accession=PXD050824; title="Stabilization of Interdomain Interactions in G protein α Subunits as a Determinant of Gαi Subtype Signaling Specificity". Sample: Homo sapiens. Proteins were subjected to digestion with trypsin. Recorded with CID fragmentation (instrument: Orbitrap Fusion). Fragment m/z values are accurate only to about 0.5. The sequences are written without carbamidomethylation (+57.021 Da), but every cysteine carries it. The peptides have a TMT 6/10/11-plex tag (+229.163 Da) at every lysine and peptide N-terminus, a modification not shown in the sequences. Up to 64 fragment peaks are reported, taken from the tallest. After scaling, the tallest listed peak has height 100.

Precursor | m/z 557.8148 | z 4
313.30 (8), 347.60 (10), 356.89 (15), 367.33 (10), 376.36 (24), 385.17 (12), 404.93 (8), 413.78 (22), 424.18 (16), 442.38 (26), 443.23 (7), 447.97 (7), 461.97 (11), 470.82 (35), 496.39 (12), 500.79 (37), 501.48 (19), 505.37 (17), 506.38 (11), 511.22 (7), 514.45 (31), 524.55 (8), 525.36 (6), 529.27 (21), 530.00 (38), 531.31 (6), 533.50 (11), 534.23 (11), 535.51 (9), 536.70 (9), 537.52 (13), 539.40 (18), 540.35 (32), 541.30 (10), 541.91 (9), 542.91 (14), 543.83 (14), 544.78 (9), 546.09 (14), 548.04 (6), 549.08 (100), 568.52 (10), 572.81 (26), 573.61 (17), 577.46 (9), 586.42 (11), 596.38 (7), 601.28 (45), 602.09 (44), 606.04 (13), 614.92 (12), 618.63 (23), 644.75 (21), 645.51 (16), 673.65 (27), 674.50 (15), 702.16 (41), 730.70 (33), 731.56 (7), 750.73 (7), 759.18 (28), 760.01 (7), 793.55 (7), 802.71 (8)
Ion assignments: 376.36 is y1 +K | 673.65 is y10(2+) | 702.16 is y11(2+) +G | 730.70 is y12(2+) +G | 759.18 is y13(2+) +G | 802.71 is y14(2+) +S | 424.18 is b2 +GH | 511.22 is b3 +S | 313.30 is b5(2+) +GG | 356.89 is b6(2+) +S | 413.78 is b8(2+) +GG | 442.38 is b9(2+) +G | 470.82 is b10(2+) +G | 514.45 is b11(2+) +S | 542.91 is b12(2+) +G | 586.42 is b13(2+) +S | 614.92 is b14(2+) +G | 793.55 is y14-H2O(2+)
Sequence: GHSGGSGGGGSGSGPGIKK
Assignment confidence: 0.99
Mods: only the fixed ones | Theoretical neutral mass: 2227.2278 Da | Share of listed intensity explained: 32% | Source protein: Fibronectin type III domain-containing protein 3B (FNDC3B, Q53EP0) | Protein positions: 228-246 | Species: Homo sapiens | Measured neutral mass: 2227.230 Da | Order not fixed by the main ion series: G1-H2, P15-K18